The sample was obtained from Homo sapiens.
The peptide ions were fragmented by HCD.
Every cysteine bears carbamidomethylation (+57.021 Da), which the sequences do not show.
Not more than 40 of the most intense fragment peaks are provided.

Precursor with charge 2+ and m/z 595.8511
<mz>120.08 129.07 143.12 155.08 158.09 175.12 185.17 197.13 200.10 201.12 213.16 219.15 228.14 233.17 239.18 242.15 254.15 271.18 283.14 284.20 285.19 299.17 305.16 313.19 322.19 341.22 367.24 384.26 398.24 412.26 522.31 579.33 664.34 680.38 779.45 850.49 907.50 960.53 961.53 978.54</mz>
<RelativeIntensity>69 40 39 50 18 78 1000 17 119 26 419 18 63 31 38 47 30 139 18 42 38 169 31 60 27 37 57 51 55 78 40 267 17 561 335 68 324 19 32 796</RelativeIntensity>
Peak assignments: [(175.12, "y1 +R"), (322.19, "y2 +F"), (522.31, "y4 +SL"), (579.33, "y5 +G"), (680.38, "y6 +T"), (779.45, "y7 +V"), (850.49, "y8 +A"), (907.50, "y9 +G"), (978.54, "y10 +A"), (213.16, "b2 +VI"), (284.20, "b3 +A"), (341.22, "b4 +G"), (412.26, "b5 +A"), (158.09, "y1-17"), (305.16, "y2-17"), (960.53, "y10-18"), (185.17, "a2"), (384.26, "a5"), (129.07, "internal-AG"), (200.10, "internal-AGA"), (201.12, "internal-VT"), (228.14, "internal-GAV"), (242.15, "internal-IAG"), (299.17, "internal-AGAV"), (313.19, "internal-IAGA"), (120.08, "immonium F")]
Leading candidate: VIAGAVTGSLFR - almost certain, 99%
Elemental formula: C54H91N15O15
Precursor mass error: +4.8 ppm
Share of listed intensity explained: 89%
Bond coverage: 9 of 11
From protein: Complex I assembly factor TIMMDC1, mitochondrial (TIMMDC1, Q9NPL8)
Protein positions: 169-180
Neutral mass: 1189.688 Da
Residues the ladder does not order: V1-I2, S9-L10